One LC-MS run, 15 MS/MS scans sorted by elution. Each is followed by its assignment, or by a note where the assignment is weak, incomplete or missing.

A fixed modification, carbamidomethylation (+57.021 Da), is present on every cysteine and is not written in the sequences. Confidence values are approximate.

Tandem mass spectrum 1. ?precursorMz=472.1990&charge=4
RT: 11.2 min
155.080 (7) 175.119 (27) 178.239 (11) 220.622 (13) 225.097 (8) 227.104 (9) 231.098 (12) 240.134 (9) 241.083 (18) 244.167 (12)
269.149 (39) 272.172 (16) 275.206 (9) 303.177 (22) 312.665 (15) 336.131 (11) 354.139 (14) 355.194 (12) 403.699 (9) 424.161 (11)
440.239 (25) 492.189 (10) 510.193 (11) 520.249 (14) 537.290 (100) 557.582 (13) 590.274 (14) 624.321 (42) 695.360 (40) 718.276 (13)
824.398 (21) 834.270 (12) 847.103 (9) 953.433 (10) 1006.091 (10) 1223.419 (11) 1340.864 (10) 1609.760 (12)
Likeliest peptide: VSEHSS(ph)PEEEASPHQR, 0.70; alternatively VS(ph)EHSSPEEEASPHQR, 0.15; alternatively VSEHS(ph)SPEEEASPHQR, 0.15
Observed mass: 1884.767 Da
Labelled peaks under the best match:
175.119,y1
220.622,y3++
225.097,int(HS)
227.104,int(PE)
269.149,y4++
303.177,y2
312.665,y5++
336.131,int(SEH-H2O)
354.139,int(SEH)
403.699,y7-H2O++
440.239,y3
537.290,y4
590.274,y10++
624.321,y5
695.360,y6
824.398,y7
953.433,y8

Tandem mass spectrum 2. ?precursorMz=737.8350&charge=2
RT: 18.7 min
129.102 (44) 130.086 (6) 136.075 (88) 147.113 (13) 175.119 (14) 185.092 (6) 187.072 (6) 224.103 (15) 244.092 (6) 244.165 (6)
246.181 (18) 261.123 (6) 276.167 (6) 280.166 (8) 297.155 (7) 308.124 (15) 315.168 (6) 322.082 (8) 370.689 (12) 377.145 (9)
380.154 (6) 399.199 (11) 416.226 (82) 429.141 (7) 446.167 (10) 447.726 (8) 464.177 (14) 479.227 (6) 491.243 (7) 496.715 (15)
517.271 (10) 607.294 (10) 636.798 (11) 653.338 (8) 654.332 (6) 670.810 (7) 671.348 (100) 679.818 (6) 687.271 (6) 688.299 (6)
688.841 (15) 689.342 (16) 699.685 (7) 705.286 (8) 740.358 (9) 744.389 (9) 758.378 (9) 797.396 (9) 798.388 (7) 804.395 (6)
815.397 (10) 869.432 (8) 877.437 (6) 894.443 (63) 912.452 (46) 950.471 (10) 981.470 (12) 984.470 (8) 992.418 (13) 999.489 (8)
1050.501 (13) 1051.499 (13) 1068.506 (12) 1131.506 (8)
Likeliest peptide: SPLEHS(ph)PSQADVK, 0.45; alternatively S(ph)PLEHSPSQADVK, 0.40
Observed mass: 1473.655 Da
Labelled peaks under the best match:
129.102,y1-H2O
130.086,y1-NH3
147.113,y1
185.092,b2
246.181,y2
280.166,b3-H2O
315.168,y6-H2O++
688.841,p-H3PO4++
689.342,p-H3PO4++ isotope
744.389,y7
950.471,y9-H3PO4
1131.506,b11-H3PO4

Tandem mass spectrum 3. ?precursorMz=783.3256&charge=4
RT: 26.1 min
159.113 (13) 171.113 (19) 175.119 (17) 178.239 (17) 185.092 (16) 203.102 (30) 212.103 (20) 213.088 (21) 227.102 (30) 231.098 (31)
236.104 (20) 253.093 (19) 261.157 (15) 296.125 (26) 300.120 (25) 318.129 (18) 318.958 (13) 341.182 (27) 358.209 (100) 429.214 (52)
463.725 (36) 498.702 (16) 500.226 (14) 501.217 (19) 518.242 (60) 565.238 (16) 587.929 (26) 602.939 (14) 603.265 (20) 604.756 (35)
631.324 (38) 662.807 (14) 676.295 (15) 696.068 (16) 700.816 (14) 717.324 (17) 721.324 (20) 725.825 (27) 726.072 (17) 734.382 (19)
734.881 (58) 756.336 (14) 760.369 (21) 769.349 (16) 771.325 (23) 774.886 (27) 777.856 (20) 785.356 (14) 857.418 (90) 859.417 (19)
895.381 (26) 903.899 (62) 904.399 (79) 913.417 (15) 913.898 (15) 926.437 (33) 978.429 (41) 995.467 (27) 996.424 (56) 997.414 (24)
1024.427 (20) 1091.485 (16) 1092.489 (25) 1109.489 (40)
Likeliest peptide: TPDGGHSSQEIKSETSS(ph)NPSS(ph)PEICPNK, 0.45; alternatively TPDGGHSSQEIKSETS(ph)SNPSS(ph)PEICPNK, 0.35
Observed mass: 3129.273 Da
Labelled peaks under the best match:
171.113,a2
185.092,int(PS)
203.102,int(ET-CO)
212.103,int(NP)
213.088,int(PD)
227.102,int(PE)
231.098,int(ET)
261.157,y2
296.125,b3-H2O
300.120,int(SET-H2O)
318.129,int(SET)
341.182,y3-NH3
358.209,y3
429.214,y7++
463.725,y8-H3PO4++
498.702,b10++
500.226,y4-H2O
501.217,y4-NH3
518.242,y4
565.238,b6
604.756,y10++
631.324,y5
662.807,b13++
760.369,y6
769.349,b15-NH3++
777.856,b15++
857.418,y7
926.437,y8-H3PO4
1024.427,y8
1091.485,b11-H2O
1109.489,b11

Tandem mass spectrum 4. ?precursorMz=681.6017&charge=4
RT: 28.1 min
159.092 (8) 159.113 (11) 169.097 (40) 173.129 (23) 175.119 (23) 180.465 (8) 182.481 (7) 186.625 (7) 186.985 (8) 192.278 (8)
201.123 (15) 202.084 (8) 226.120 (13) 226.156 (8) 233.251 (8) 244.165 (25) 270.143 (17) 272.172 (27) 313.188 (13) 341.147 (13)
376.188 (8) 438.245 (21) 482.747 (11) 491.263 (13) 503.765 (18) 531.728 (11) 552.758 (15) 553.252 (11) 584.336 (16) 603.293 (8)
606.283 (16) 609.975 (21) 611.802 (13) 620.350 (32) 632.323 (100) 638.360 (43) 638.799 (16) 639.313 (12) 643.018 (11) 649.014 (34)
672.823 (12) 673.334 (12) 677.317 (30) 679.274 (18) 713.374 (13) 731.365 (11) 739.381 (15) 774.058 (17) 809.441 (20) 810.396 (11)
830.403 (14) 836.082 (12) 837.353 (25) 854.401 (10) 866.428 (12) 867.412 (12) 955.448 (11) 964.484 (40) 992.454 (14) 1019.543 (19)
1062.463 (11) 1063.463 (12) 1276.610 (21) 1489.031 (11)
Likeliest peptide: VTSVSNPTIKPHSVPSHTDLSKS(ph)PK, 0.90
Calculated monoisotopic mass: 2722.3691 Da; Error: +3.1 ppm; Share of listed intensity explained: 14%; Cleavages seen: 6 of 24; Observed mass: 2722.378 Da; Order not fixed by the main ion series: V1-T2, S3-V14, P15-H17, L20-S23, P24-K25
Labelled peaks:
173.129,a2
201.123,b2
226.156,y2-H2O
244.165,y2
270.143,b3-H2O
313.188,y3-H3PO4
638.799,y11++
739.381,y6
854.401,y7
955.448,y8

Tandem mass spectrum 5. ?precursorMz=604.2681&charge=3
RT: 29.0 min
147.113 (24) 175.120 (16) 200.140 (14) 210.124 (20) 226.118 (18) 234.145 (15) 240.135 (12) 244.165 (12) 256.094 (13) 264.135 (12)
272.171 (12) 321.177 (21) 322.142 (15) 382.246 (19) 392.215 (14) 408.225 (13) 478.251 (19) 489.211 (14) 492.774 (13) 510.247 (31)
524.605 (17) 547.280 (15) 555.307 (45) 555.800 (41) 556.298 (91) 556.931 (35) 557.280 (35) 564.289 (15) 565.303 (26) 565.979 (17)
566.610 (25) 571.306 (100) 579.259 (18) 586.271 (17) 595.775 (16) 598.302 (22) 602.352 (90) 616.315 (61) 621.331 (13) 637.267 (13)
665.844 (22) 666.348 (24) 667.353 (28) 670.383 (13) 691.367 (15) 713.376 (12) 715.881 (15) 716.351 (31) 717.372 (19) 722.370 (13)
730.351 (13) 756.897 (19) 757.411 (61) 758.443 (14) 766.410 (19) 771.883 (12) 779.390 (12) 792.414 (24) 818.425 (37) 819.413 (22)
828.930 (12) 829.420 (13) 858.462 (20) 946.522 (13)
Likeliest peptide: TT(ph)PPTQKPPS(ph)PPMSGK, 0.50; alternatively T(ph)TPPTQKPPS(ph)PPMSGK, 0.35
Observed mass: 1809.782 Da
Labelled peaks under the best match:
147.113,y1
489.211,y9++
510.247,y14+++
598.302,y6-H2O
616.315,y6
667.353,y13-H3PO4++
715.881,y14-H3PO4++
716.351,y13++

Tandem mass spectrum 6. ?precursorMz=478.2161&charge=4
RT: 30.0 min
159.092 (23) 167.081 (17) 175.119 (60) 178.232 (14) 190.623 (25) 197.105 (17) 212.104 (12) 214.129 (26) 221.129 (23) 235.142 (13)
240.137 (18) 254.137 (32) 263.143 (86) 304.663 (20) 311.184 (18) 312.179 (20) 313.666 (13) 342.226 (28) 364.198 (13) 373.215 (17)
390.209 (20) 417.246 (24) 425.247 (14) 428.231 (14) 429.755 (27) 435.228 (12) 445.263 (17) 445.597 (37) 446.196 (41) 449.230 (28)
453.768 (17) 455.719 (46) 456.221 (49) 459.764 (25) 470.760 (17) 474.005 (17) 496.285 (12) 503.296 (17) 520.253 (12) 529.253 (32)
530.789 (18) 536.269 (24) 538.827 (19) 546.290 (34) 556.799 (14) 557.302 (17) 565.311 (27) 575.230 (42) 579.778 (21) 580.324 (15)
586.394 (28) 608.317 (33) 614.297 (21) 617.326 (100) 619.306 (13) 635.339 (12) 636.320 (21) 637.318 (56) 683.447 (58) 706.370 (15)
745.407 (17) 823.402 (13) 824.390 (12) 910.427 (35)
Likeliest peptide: RTES(ph)PTTFSWTSHHR, 0.85; alternatively RT(ph)ESPTTFSWTSHHR, 0.15
Calculated monoisotopic mass: 1908.8268 Da; Error: +4.4 ppm; Share of listed intensity explained: 25%; Cleavages seen: 8 of 14; Observed mass: 1908.835 Da; Order not fixed by the main ion series: R1-T6, S12-H13
Labelled peaks under the best match:
159.092,imm. W
175.119,y1
312.179,y2
455.719,y7++
456.221,b4-H3PO4
520.253,y8-H2O++
529.253,y8++
536.269,y4
579.778,y9++
619.306,y5-H2O
637.318,y5
823.402,y6
910.427,y7

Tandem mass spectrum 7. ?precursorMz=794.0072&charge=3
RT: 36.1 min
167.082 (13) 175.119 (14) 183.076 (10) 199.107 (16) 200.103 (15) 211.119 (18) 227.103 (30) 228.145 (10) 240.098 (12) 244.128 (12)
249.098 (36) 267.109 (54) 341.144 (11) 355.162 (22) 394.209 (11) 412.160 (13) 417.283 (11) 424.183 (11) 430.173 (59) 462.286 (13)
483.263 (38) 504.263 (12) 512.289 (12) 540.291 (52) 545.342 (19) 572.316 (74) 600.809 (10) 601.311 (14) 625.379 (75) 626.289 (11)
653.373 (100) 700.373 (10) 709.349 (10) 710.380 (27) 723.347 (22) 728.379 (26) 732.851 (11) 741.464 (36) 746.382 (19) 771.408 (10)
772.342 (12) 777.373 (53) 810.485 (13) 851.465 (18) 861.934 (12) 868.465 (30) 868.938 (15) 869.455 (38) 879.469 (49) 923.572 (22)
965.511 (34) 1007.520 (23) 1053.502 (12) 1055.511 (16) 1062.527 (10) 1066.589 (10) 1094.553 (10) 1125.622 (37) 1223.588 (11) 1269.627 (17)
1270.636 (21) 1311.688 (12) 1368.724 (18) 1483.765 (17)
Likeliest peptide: EHYPVSS(ph)PSS(ph)PSPPAQPGGVSR, 0.20; alternatively EHYPVS(ph)SPSS(ph)PSPPAQPGGVSR, 0.10; alternatively EHYPVS(ph)S(ph)PSSPSPPAQPGGVSR, 0.10; alternatively EHYPVSS(ph)PSSPS(ph)PPAQPGGVSR, 0.10
Observed mass: 2379.000 Da
Labelled peaks under the best match:
175.119,y1
244.128,int(GVS)
249.098,b2-H2O
267.109,b2
394.209,int(PPAQ)
412.160,b3-H2O
430.173,b3
483.263,y10++
572.316,y6
626.289,b5
700.373,y7
771.408,y8
868.465,y9
965.511,y10

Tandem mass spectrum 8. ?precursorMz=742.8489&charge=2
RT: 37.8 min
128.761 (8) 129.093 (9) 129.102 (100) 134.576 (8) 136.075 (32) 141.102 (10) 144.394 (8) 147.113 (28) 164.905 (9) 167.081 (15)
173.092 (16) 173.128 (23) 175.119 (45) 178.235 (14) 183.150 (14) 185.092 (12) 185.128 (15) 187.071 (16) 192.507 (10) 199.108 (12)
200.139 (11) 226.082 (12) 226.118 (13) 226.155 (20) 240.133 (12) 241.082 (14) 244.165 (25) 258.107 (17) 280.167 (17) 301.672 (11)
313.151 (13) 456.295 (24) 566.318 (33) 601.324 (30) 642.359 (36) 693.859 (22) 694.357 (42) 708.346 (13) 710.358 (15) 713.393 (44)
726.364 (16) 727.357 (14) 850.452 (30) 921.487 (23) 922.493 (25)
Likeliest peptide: GES(ph)PLAHAGEPALR, 0.99
Calculated monoisotopic mass: 1483.6821 Da; Error: +0.8 ppm; Share of listed intensity explained: 34%; Cleavages seen: 8 of 13; Observed mass: 1483.683 Da; Order not fixed by the main ion series: G1-E2, P4-L5, G9-E10, P11-L13
Labelled peaks:
175.119,y1
187.071,b2
258.107,int(AGE)
456.295,y4
566.318,y11++
642.359,y6
693.859,p-H3PO4++
713.393,y7
850.452,y8
921.487,y9
922.493,y9 isotope

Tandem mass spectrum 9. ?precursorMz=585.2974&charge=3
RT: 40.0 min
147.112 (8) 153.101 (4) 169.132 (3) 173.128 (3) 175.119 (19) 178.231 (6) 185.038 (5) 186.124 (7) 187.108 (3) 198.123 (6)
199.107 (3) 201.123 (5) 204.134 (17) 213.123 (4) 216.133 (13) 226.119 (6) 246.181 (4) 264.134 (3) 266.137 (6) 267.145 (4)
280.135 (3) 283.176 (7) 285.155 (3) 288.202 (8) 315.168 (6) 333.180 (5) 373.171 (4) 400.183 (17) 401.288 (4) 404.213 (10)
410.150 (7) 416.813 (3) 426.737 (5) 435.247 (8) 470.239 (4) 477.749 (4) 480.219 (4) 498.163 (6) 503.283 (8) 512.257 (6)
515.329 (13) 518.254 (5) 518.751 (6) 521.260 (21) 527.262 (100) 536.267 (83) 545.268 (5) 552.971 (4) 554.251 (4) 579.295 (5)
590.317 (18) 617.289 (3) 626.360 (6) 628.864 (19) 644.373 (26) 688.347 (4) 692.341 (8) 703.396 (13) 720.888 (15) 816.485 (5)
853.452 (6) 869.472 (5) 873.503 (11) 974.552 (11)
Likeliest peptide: SKS(ph)DPGKTGLLSVAEGK, 0.98
Calculated monoisotopic mass: 1752.8659 Da; Error: +2.5 ppm; Share of listed intensity explained: 35%; Cleavages seen: 12 of 16; Observed mass: 1752.870 Da; Order not fixed by the main ion series: S1-K2, S3-D4, P5-K7
Labelled peaks:
147.112,y1
186.124,y2-H2O
187.108,y2-NH3
198.123,b2-H2O
199.107,b2-NH3
204.134,y2
216.133,b2
283.176,int(PGK)
285.155,b3-H3PO4
315.168,y3-H2O
333.180,y3
400.183,b4-H3PO4
404.213,y4
498.163,b4
503.283,y5
554.251,b6-H3PO4
579.295,p-H2O+++
590.317,y6
617.289,b12-H2O++
628.864,y13++
703.396,y7
720.888,y15-H3PO4++
816.485,y8
873.503,y9
974.552,y10

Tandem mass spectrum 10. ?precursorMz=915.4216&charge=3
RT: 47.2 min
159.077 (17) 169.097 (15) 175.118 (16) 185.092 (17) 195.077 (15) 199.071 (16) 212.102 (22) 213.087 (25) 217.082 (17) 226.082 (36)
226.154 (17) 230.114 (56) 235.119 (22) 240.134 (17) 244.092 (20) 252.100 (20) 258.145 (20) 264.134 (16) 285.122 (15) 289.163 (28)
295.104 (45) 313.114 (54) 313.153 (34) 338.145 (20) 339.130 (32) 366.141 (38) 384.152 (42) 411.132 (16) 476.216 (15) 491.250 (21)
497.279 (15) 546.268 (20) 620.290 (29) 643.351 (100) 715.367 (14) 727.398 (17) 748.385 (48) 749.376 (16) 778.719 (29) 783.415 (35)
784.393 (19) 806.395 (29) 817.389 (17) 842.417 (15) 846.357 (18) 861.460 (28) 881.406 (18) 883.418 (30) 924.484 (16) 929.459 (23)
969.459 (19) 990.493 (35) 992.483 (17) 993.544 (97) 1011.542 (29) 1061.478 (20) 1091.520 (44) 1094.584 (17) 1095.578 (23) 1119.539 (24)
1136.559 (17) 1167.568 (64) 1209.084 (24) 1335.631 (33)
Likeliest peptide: TQT(ph)PSETRDISISEEEIKESQEK, 0.90
Calculated monoisotopic mass: 2743.2437 Da; Error: -0.3 ppm; Share of listed intensity explained: 31%; Cleavages seen: 9 of 22; Observed mass: 2743.243 Da; Order not fixed by the main ion series: T1-Q2, P4-I12, S13-E14, S20-K23
Labelled peaks:
212.102,b2-H2O
213.087,b2-NH3
230.114,b2
258.145,y2-H2O
313.153,b3-H3PO4
411.132,b3
491.250,y4
620.290,y5
748.385,y6
778.719,y20+++
861.460,y7
883.418,b8-H3PO4
990.493,y8
1119.539,y9
1167.568,y20++
1209.084,y21-H3PO4++
1335.631,y11

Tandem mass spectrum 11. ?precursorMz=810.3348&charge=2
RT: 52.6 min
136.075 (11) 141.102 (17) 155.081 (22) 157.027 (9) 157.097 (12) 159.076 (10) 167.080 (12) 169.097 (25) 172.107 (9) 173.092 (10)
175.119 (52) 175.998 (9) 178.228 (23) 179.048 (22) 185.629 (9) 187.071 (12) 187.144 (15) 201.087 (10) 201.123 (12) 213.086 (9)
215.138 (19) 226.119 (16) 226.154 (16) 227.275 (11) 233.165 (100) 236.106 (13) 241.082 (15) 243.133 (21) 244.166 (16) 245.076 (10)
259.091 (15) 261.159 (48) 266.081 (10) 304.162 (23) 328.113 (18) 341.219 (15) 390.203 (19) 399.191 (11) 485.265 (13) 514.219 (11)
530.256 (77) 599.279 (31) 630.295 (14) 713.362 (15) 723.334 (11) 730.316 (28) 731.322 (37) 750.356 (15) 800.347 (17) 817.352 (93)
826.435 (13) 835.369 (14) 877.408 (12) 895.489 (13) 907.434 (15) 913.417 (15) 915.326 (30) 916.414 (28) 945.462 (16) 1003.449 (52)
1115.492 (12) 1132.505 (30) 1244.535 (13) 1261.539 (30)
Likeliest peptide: FLEESVSMS(ph)PEER, 0.99
Calculated monoisotopic mass: 1618.6586 Da; Error: -2.2 ppm; Share of listed intensity explained: 50%; Cleavages seen: 6 of 12; Observed mass: 1618.655 Da; Order not fixed by the main ion series: F1-L2, E4-V6, S7-S9, P10-E11
Labelled peaks:
175.119,y1
215.138,int(LE-CO)
233.165,a2
241.082,int(EE-H2O)
243.133,int(LE)
259.091,int(EE)
261.159,b2
304.162,y2
390.203,b3
530.256,y4
599.279,y5-H3PO4
730.316,y6-H3PO4
817.352,y7-H3PO4
915.326,y7
916.414,y8-H3PO4
1003.449,y9-H3PO4
1261.539,y11-H3PO4

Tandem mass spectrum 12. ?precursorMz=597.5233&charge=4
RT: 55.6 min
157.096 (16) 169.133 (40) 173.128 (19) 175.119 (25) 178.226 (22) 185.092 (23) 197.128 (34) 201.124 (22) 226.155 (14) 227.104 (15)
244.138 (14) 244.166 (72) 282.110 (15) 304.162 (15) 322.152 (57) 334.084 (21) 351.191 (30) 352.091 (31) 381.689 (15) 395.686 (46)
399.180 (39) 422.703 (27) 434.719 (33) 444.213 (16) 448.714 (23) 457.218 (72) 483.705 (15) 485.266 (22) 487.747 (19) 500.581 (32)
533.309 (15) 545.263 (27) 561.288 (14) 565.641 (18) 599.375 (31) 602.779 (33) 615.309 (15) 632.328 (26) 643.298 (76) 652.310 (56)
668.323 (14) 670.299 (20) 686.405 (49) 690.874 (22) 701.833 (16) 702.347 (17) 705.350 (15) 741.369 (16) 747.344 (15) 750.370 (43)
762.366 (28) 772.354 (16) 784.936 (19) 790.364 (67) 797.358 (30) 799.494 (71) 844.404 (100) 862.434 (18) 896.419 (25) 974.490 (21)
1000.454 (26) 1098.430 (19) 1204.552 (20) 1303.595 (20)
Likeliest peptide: RGHYEFPVVDDLS(ph)SGDTKER, 0.65; alternatively RGHYEFPVVDDLSS(ph)GDTKER, 0.30
Observed mass: 2386.064 Da
Labelled peaks under the best match:
175.119,y1
304.162,y2
322.152,b5++
351.191,b3
395.686,b6++
444.213,b7++
487.747,y9-H3PO4++
533.309,y4
545.263,y10-H3PO4++
602.779,y11-H3PO4++
643.298,b5
652.310,y12-H3PO4++
705.350,y6
750.370,y14-H3PO4++
762.366,a6
772.354,b6-H2O
790.364,b6
974.490,y9-H3PO4
1204.552,y11-H3PO4

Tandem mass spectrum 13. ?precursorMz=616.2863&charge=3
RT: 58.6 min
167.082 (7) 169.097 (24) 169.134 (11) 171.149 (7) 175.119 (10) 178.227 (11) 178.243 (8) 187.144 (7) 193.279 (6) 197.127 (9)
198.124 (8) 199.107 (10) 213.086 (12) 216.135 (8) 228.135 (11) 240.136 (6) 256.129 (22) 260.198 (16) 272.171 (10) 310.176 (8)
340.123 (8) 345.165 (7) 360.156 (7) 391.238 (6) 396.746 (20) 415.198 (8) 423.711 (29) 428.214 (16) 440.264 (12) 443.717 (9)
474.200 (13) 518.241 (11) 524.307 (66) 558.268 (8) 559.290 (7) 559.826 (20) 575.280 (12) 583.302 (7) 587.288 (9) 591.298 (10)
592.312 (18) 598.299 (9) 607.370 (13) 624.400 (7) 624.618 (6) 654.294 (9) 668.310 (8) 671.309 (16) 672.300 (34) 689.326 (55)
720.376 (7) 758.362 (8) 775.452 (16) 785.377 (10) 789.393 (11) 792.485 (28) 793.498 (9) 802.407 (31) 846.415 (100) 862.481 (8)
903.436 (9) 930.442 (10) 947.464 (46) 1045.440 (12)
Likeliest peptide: KSPDFNLTGS(ph)QSNMLK, 0.99
Calculated monoisotopic mass: 1845.8332 Da; Error: +2.1 ppm; Share of listed intensity explained: 52%; Cleavages seen: 9 of 15; Observed mass: 1845.837 Da; Order not fixed by the main ion series: K1-S2, P3-D4, T8-S10, S12-N13, L15-K16
Labelled peaks:
198.124,b2-H2O
199.107,b2-NH3
213.086,int(PD)
216.135,b2
228.135,int(NL)
260.198,y2
345.165,b6++
360.156,int(PDF)
391.238,y3
423.711,y8-H3PO4++
428.214,b4
443.717,b8-NH3++
474.200,int(PDFN)
575.280,b5
592.312,y5
671.309,b6-H2O
672.300,b6-NH3
689.326,b6
720.376,y6
785.377,b7-NH3
789.393,y7-H3PO4
802.407,b7
846.415,y8-H3PO4
947.464,y9-H3PO4
1045.440,y9

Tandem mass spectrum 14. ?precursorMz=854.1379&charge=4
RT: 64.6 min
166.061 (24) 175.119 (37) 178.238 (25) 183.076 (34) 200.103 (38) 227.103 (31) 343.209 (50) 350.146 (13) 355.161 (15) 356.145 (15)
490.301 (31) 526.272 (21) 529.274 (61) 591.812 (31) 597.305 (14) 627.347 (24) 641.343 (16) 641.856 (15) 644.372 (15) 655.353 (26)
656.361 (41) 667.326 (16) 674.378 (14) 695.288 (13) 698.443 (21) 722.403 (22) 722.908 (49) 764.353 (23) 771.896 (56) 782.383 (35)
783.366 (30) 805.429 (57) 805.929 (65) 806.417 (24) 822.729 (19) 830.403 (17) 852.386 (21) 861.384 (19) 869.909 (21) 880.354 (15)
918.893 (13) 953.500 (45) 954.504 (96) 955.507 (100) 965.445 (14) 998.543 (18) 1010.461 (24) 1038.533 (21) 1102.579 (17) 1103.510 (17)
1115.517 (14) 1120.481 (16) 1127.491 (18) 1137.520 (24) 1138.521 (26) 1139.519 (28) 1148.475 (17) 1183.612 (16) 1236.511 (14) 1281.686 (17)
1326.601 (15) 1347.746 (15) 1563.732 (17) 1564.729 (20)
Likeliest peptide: KLETLLHSMEVAQNGVAKEEGTGES(ph)AGGS(ph)PAR, 0.85; alternatively KLETLLHSMEVAQNGVAKEEGT(ph)GESAGGS(ph)PAR, 0.05
Calculated monoisotopic mass: 3412.5371 Da; Error: -4.3 ppm; Share of listed intensity explained: 16%; Cleavages seen: 7 of 31; Observed mass: 3412.522 Da; Order not fixed by the main ion series: K1-L6, H7-E10, A12-T22, G23-S25, A26-S29, P30-A31
Labelled peaks under the best match:
175.119,y1
343.209,y3
526.272,y6-H3PO4
591.812,b10++
597.305,y7-H3PO4
641.343,b11++
695.288,y7
698.443,b6
861.384,y18-H3PO4++
1138.521,p+++
1183.612,b22++
1281.686,b11

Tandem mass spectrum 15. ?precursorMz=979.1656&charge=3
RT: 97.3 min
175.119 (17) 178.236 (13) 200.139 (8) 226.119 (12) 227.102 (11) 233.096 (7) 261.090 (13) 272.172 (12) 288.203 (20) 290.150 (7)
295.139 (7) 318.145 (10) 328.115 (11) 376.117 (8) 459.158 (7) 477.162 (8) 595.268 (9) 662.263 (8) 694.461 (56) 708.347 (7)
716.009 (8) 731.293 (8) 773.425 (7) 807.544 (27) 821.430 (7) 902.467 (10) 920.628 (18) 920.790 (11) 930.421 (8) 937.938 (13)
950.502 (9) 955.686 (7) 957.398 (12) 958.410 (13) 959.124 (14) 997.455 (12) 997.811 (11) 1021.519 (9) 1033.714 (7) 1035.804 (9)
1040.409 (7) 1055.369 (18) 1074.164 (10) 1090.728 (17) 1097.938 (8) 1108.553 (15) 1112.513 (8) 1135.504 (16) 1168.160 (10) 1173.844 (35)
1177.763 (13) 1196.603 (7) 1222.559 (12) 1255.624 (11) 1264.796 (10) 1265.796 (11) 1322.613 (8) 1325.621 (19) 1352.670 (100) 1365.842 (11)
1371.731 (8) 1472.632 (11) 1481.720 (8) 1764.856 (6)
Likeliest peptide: SDSRSES(ph)PEPGYVVTSSGLLLPVLLPR, 0.85; alternatively S(ph)DSRSESPEPGYVVTSSGLLLPVLLPR, 0.05
Calculated monoisotopic mass: 2934.4740 Da; Error: +0.3 ppm; Share of listed intensity explained: 32%; Cleavages seen: 11 of 26; Observed mass: 2934.475 Da; Order not fixed by the main ion series: S1-E9, P10-V14, P22-L25
Labelled peaks under the best match:
175.119,y1
272.172,y2
318.145,int(PGY)
694.461,y6
731.293,b7-H3PO4
807.544,y7
920.628,y8
957.398,b9-H3PO4
958.410,b9-H3PO4 isotope
1033.714,y9
1055.369,b9
1090.728,y10
1112.513,b21-H2O++
1177.763,y11
1264.796,y12
1265.796,y12 isotope
1365.842,y13

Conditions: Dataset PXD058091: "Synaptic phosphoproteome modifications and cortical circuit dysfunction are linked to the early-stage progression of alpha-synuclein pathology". The biological source of the sample is Mus musculus. The sample: strain: C57; material: sensorimotor cortex homogenate; treatment: monomeric alpha-synuclein (control); time: 3 months post-injection; extract: phosphopeptide enrichment (PolyMAC). The proteins had been digested by trypsin. For these measurements the instrument was Orbitrap Fusion Lumos and fragmentation was done by HCD.